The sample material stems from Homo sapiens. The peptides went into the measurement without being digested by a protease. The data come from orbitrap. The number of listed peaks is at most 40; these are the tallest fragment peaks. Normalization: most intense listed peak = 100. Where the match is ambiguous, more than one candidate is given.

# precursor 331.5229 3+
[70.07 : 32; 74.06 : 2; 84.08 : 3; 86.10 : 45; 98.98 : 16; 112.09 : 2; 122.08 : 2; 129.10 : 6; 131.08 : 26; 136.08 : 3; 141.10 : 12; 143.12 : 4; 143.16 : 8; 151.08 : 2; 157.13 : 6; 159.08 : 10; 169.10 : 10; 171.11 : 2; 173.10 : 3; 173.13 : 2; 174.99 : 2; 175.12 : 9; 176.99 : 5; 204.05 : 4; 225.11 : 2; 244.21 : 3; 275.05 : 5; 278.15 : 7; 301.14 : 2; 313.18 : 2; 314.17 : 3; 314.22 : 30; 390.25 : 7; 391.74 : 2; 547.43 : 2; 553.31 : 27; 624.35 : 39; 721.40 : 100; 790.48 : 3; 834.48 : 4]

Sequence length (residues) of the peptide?
9 amino acid residues.

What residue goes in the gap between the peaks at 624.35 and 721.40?
The gap amounts to 97.05; the matching residue is proline (P) at residue mass 97.05.

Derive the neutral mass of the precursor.
The value is 991.547 Da, the product of (m/z − 1.00728) and 3.

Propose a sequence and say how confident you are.
SAIPAYSKR
Confidence in the match: firm, 99%

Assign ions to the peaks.
70.07 imm. P
84.08 imm. K-NH3
86.10 imm. L/I
112.09 imm. R-NH3
131.08 a2
136.08 imm. Y
141.10 internal PA-CO
159.08 b2
169.10 internal PA
175.12 y1
390.25 y3
553.31 y4
624.35 y5
721.40 y6
834.48 y7

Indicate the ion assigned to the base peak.
Peak at m/z 721.40, assigned y6: the last 6 residues (PAYSKR), charge 1+.

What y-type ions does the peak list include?
y1, y3, y4, y5, y6 and y7.

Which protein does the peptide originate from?
Serine palmitoyltransferase 1 (SPTLC1, O15269), residues 173 to 181.